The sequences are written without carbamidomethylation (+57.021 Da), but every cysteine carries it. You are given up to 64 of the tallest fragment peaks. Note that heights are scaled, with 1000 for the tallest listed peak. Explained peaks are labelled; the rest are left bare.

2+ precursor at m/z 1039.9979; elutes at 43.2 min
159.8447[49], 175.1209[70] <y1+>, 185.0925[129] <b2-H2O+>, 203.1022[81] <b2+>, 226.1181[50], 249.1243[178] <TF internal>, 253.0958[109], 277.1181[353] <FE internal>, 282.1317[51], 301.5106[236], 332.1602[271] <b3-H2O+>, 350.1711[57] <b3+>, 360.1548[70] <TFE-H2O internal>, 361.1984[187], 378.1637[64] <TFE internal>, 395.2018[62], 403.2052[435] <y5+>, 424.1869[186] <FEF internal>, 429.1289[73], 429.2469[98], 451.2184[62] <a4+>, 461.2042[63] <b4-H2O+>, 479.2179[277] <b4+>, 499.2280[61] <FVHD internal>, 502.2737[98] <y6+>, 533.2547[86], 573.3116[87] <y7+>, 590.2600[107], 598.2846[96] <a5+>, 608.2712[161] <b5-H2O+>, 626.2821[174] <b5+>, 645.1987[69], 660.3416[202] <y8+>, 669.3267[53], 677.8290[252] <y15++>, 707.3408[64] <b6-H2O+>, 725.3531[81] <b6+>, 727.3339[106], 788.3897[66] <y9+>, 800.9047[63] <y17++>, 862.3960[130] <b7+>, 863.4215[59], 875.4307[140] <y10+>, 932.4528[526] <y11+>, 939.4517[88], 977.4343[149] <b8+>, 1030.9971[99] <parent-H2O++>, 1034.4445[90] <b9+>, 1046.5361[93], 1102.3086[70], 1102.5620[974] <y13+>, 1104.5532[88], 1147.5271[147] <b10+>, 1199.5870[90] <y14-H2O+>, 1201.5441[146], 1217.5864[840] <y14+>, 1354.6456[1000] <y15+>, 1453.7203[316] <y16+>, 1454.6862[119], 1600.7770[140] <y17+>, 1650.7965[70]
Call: TTFEFVHDGLGSQSAVGGGGR
Probability: 99%
Molecular formula: C89H135N27O31
Theoretical neutral mass: 2077.9817 Da
Precursor error: -0.2 ppm
Cleavages seen: 16 of 20
Protein match: Histidine--tRNA ligase (hisS, A0ABY6I290)
Protein's organism: Streptomyces peucetius
Neutral mass: 2077.981 Da

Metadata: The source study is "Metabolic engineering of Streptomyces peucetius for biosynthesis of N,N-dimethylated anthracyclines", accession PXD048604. The sample was prepared from Streptomyces peucetius subsp. caesius. The protein sample was treated with trypsin for digestion. Instrument: Q Exactive HF, HCD.